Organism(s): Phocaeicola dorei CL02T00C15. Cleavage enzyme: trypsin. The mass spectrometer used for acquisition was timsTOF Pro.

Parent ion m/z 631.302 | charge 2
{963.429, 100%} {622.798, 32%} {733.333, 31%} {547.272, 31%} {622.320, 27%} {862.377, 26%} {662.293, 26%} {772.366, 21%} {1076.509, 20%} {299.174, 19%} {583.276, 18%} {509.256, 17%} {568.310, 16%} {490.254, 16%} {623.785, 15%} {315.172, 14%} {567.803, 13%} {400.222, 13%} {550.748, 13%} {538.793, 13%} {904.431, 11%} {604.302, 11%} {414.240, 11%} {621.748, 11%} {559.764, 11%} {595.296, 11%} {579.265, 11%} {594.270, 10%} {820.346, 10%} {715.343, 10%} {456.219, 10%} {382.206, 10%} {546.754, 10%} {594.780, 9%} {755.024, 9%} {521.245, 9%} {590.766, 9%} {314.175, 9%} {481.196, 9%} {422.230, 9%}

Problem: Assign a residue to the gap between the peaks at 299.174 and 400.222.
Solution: gap=101.048; residue=threonine (T); residue mass=101.048

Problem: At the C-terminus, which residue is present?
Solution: K, lysine.

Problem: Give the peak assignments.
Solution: {"299.174": "b3", "382.206": "b4-H2O", "400.222": "b4", "490.254": "y4", "547.272": "y5", "583.276": "b6-NH3", "622.798": "precursor-NH3 2+", "662.293": "y6", "733.333": "y7", "862.377": "y8", "963.429": "y9", "1076.509": "y10"}

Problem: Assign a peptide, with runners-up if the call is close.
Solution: NALTEAN(deam)GDIDK
Est. probability: 99%

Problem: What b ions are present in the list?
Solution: b3 and b4.

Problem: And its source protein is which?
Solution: Elongation factor Ts (tsf, A0A5C6K7X8), residues 24 to 35.